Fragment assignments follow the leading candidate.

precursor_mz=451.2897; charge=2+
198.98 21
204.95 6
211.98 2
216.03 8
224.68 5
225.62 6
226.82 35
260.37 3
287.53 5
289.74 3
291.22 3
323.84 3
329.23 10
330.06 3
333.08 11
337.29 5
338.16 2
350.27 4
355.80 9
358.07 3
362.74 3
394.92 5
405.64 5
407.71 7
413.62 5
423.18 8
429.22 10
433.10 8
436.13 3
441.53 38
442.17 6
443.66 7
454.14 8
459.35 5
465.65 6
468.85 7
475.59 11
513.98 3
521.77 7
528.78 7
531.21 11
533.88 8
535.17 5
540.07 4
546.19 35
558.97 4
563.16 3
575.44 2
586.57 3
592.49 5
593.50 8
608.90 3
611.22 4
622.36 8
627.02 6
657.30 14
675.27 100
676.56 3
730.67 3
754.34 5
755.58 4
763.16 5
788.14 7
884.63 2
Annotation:
546.19 → y5
675.27 → y6
226.82 → b2
355.80 → b3
540.07 → b5
627.02 → b6
657.30 → y6-H2O
329.23 → y6-H2O++
198.98 → a2
What it could be: {"LLEAISKK": "99%"}
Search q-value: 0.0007 | Observed mass: 900.565 Da | Order not shown by the fragments: A4-I5

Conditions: Source organism: Trichococcus patagoniensis. Sample conditions: strain: DSM 18806T; material: cells; treatment: growth at 30 °C; extract: French press lysate, in-gel tryptic digest; fraction: gel slice c. Digested with trypsin. Fragmentation: CID; instrument: LTQ Orbitrap. The fragment scans are low resolution (about ±0.5 m/z).